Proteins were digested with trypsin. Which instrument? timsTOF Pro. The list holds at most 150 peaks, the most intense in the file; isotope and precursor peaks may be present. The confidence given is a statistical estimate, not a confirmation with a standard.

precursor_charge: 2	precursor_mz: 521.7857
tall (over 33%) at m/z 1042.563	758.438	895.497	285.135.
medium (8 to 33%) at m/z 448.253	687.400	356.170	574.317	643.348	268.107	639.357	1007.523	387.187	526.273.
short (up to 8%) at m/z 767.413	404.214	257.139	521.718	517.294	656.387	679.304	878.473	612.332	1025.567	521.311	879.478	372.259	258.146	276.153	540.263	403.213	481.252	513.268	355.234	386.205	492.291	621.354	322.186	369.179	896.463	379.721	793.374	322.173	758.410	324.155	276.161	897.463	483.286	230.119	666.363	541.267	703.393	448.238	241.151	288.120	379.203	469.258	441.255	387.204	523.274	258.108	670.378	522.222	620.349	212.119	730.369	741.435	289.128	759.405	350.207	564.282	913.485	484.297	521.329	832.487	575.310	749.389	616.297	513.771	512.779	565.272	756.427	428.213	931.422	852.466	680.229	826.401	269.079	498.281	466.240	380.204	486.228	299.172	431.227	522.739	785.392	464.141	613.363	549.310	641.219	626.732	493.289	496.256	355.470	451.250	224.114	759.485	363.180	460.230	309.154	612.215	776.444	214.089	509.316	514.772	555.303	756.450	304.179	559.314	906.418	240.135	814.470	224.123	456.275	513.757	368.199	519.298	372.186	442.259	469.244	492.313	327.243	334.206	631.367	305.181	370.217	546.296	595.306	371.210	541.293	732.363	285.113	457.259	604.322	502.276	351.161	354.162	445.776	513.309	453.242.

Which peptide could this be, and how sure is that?
FHALGLQEK - secure, 99%

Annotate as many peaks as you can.
a2 at 257.139; internal QE at 258.108; y2-H2O at 258.146; y2 at 276.153; b2 at 285.135; internal GLQ at 299.172; internal HAL at 322.186; internal ALGL at 355.234; b3 at 356.170; y7-NH3^2 at 371.210; y7^2 at 379.721; y3-H2O at 386.205; y3-NH3 at 387.187; y3 at 404.214; internal GLQE at 428.213; y8^2 at 448.253; b4-H2O at 451.250; b4 at 469.258; a5 at 498.281; p-H2O^2 at 512.779; p-NH3^2 at 513.268; p-NH3^2+i at 513.771; y4 at 517.294; b5 at 526.273; y5 at 574.317; b6-H2O at 621.354; b6 at 639.357; y6-NH3 at 670.378; y6 at 687.400; y7 at 758.438; b7 at 767.413; y8-NH3 at 878.473; y8-NH3+i at 879.478; y8 at 895.497; b8 at 896.463; b8+i at 897.463; p at 1042.563

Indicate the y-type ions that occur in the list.
y2, y3, y4, y5, y6, y7 and y8.

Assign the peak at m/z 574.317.
m/z 574.317 corresponds to y5, i.e. the last 5 residues (GLQEK), charge 1+.

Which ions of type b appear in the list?
b2, b3, b4, b5, b6, b7 and b8.